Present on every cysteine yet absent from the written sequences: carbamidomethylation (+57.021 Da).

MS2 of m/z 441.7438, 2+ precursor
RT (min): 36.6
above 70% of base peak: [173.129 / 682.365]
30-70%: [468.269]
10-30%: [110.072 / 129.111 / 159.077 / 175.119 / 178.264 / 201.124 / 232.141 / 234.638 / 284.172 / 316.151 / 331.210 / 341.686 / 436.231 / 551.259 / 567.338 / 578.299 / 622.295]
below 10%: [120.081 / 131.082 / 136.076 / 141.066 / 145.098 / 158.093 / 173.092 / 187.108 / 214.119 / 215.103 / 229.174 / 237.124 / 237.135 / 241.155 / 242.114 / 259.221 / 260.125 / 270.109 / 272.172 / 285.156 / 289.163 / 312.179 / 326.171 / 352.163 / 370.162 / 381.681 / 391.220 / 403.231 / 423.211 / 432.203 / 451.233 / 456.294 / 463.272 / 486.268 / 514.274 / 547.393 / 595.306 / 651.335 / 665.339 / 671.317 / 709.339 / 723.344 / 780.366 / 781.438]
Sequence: TVDVHVGR - 99%
Mods: none
Chemical formula: C37H63N13O12
Protein match: Phosphate regulon transcriptional regulatory protein PhoB (phoB, Q2KCV3)
Protein positions: 194-201
Fragment assignments:
- y6, 682.365
- a2, 173.129
- y4, 468.269
- y5, 567.338
- b3, 316.151
- y1, 175.119
- y3, 331.210
- y6++, 341.686
- y4++, 234.638
- b2, 201.124
- imm. H, 110.072
- y5++, 284.172
- y2, 232.141
- internal DVH, 352.163
- y7++, 391.220
- internal VH, 237.135
- internal VD-CO, 187.108
- internal VDVH, 451.233
- y1-NH3, 158.093
- y6-NH3, 665.339
- y7, 781.438
- internal VD, 215.103

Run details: Material from Rhizobium etli CFN 42 was analysed. Conditions of this sample: strain: CFN42; material: free-living cells; setting: free-living culture; time: 6 h growth; medium: minimal medium with ammonium chloride and succinate. Protease used: trypsin. Acquisition details: instrument LTQ, fragmentation HCD.